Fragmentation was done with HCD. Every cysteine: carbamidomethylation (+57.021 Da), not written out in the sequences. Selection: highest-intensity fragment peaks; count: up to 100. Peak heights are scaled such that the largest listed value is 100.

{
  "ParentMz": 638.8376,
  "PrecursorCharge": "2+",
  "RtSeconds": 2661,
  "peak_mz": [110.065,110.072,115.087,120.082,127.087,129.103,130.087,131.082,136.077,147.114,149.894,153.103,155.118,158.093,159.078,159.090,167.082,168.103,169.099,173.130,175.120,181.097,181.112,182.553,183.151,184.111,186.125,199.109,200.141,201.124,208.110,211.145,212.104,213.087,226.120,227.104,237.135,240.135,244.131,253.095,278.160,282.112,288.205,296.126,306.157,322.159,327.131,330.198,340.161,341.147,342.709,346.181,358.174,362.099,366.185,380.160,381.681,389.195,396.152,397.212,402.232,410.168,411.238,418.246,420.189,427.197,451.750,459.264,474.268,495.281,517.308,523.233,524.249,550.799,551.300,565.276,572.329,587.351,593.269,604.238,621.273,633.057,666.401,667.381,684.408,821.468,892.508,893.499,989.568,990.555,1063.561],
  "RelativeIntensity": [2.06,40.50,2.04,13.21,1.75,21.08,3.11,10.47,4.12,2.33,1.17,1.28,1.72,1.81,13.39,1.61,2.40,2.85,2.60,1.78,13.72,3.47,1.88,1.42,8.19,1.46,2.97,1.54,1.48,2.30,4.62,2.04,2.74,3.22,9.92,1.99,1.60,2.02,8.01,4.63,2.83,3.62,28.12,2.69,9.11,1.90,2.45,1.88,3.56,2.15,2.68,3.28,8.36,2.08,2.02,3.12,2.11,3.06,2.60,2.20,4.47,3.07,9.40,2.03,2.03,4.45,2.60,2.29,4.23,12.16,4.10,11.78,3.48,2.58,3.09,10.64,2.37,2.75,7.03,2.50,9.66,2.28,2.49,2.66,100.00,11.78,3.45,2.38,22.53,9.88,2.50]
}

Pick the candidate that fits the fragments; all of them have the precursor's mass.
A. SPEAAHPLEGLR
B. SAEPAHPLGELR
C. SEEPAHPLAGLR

Answer: B
Matching the b and y ions to the spectrum gives 10 for A, 13 for B and 2 for C.

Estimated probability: 99%
Explained peaks: y6 = 684.408 | Imm-H = 110.072 | y2 = 288.205 | y9 = 989.568 | y1 = 175.120 | b2 = 159.078 | y9^2 = 495.281 | y7 = 821.468 | a6 = 565.276 | a2 = 131.082 | y7^2 = 411.238 | PAH internal = 306.157 | PL-CO internal = 183.151 | b6 = 593.269 | y7-H2O^2 = 402.232 | y4 = 474.268 | y8 = 892.508 | y10-NH3^2 = 551.300 | y5 = 587.351 | y6^2 = 342.709 | y6-NH3 = 667.381 | PA internal = 169.099 | y10-H2O^2 = 550.799 | y6-H2O = 666.401 | PLGE internal = 397.212 | PL internal = 211.145 | EP internal = 227.104 | y1-NH3 = 158.093 | EP-CO internal = 199.109